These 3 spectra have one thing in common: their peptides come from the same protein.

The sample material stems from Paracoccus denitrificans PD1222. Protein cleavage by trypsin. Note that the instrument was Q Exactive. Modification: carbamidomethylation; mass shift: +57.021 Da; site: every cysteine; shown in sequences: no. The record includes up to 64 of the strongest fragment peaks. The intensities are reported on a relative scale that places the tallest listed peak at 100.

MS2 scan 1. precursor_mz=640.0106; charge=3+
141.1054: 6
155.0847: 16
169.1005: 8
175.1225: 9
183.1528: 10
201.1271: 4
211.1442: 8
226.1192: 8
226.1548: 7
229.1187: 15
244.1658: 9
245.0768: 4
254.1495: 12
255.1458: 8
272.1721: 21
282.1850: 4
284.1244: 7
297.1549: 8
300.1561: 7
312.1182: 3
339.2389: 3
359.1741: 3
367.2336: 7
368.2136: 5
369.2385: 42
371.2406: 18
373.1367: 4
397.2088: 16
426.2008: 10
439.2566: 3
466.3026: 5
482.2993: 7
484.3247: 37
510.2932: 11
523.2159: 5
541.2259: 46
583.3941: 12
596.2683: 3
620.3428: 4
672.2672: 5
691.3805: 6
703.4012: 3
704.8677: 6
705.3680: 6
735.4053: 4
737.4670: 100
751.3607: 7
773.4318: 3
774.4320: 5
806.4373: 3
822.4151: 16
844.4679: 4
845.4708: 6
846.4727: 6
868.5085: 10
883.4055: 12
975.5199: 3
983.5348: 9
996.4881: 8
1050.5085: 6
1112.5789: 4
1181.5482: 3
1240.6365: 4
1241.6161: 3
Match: IDAPLPAGAEDMPGVIVPR (prob. 99%)
Fragment annotation: 211.1442: internal PL | 226.1192: internal PAG | 229.1187: b2 | 245.0768: internal ED | 254.1495: internal PGV | 255.1458: y2-NH3 | 272.1721: y2 | 284.1244: internal DAP | 297.1549: internal PAGA | 300.1561: b3 | 367.2336: internal PGVI | 369.2385: y7++ | 371.2406: y3 | 373.1367: internal GAED | 397.2088: b4 | 426.2008: internal PAGAE | 466.3026: internal PGVIV | 482.2993: a5 | 484.3247: y4 | 510.2932: b5 | 541.2259: internal PAGAED | 583.3941: y5 | 704.8677: y14++ | 705.3680: y14++ isotope | 735.4053: b8 | 737.4670: y7 | 806.4373: b9 | 868.5085: y8 | 983.5348: y9 | 1050.5085: b11 | 1112.5789: y10 | 1181.5482: b12 | 1240.6365: y12

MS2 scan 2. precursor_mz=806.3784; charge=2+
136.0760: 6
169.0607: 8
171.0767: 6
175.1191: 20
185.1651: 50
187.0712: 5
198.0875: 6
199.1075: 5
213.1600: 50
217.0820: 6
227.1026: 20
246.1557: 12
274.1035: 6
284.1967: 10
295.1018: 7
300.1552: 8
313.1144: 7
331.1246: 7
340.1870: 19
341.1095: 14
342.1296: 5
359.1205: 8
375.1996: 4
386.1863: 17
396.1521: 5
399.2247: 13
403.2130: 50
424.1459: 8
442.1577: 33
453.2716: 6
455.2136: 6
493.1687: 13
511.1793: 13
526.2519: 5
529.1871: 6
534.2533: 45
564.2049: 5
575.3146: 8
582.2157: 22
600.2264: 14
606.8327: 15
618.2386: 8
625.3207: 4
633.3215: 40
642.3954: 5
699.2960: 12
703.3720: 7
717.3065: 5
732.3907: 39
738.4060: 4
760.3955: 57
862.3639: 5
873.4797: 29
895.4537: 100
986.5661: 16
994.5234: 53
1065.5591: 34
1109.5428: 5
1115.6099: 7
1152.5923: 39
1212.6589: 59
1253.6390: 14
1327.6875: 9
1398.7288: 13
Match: EGGDTSAVYVVMPMR (prob. 99%)
Fragment annotation: 136.0760: Imm-Y | 169.0607: b2-H2O | 175.1191: y1 | 187.0712: b2 | 217.0820: internal DT | 274.1035: internal GDT | 331.1246: a4 | 341.1095: b4-H2O | 359.1205: b4 | 386.1863: y3-NH3 | 403.2130: y3 | 442.1577: b5-H2O | 529.1871: b6-H2O | 534.2533: y4 | 600.2264: b7-H2O | 618.2386: b7 | 633.3215: y5 | 699.2960: b8-H2O | 717.3065: b8 | 732.3907: y6 | 862.3639: b9-H2O | 895.4537: y7 | 994.5234: y8 | 1065.5591: y9 | 1152.5923: y10 | 1253.6390: y11

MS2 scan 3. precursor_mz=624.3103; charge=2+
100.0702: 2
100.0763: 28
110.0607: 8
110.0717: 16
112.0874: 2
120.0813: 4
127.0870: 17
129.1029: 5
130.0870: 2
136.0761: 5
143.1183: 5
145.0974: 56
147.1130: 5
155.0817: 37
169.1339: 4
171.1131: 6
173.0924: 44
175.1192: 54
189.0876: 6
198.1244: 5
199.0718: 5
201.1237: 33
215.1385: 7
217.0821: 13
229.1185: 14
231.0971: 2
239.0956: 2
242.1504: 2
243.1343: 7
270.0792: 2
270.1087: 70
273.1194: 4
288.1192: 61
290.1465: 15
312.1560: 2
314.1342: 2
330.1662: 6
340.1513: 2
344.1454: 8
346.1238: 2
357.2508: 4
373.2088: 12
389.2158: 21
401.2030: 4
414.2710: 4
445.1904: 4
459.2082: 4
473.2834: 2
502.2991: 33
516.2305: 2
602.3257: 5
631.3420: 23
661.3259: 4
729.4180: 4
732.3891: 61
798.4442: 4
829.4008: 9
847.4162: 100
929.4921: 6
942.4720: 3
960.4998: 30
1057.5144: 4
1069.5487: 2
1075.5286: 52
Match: ATDLDTEIVDR (prob. 99%)
Fragment annotation: 112.0874: Imm-R-NH3 | 145.0974: a2 | 155.0817: b2-H2O | 173.0924: b2 | 175.1192: y1 | 189.0876: internal TD-CO | 199.0718: internal TD-H2O | 201.1237: internal DL-CO | 215.1385: internal EI-CO | 217.0821: internal TD | 229.1185: internal DL | 231.0971: internal TE | 243.1343: internal EI | 270.1087: b3-H2O | 273.1194: y2-NH3 | 288.1192: b3 | 290.1465: y2 | 312.1560: internal TDL-H2O | 330.1662: internal TDL | 344.1454: internal DLD | 346.1238: internal DTE | 373.2088: a4 | 389.2158: y3 | 401.2030: b4 | 445.1904: internal TDLD | 459.2082: internal LDTE | 502.2991: y4 | 516.2305: b5 | 631.3420: y5 | 732.3891: y6 | 829.4008: y7-H2O | 847.4162: y7 | 960.4998: y8 | 1057.5144: y9-H2O | 1075.5286: y9

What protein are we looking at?
Beta sliding clamp (Pden_2834, A1B5X4).

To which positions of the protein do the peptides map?
ATDLDTEIVDR (46-56), IDAPLPAGAEDMPGVIVPR (185-203), EGGDTSAVYVVMPMR (357-371).

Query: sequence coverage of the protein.
12% of the sequence (45 out of 372 residues).